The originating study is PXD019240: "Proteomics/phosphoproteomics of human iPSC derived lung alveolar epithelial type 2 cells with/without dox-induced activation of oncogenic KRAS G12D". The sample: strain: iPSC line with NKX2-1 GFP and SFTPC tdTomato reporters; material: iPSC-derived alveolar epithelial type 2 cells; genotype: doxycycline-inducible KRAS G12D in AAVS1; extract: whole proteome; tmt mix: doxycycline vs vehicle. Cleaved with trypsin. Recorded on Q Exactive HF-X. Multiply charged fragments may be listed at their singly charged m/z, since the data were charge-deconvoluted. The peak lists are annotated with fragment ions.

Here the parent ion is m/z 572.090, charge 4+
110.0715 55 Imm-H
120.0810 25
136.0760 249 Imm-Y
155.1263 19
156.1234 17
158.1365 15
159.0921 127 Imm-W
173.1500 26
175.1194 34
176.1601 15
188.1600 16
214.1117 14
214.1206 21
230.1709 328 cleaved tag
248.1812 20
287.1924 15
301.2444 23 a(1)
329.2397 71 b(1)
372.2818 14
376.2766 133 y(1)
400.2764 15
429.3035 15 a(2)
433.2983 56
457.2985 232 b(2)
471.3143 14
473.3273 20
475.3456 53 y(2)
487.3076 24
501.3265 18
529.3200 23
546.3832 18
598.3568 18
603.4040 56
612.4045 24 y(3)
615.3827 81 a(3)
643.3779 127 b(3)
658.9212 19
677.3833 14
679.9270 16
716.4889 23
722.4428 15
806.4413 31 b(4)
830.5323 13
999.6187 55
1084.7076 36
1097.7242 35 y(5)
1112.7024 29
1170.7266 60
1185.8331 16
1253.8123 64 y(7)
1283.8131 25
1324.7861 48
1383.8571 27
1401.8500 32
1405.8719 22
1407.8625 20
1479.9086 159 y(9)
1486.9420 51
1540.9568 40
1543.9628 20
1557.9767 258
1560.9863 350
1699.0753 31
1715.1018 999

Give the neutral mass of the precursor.
2284.331 Da, found by subtracting 1.00728 from the m/z and multiplying the difference by 4.

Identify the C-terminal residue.
That is lysine (K).

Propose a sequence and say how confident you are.
[TMT6plex]-VQWYPEGVK[TMT6plex]QHVK[TMT6plex]
ID confidence: almost certain, 99%

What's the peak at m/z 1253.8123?
The identity of the m/z 1253.8123 peak is y(7): the last 7 residues (GVKQHVK), charge 1+.

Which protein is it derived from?
(E3-independent) E2 ubiquitin-conjugating enzyme (UBE2O, Q9C0C9), residues 124 to 136.

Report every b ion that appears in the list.
b1, b2, b3 and b4.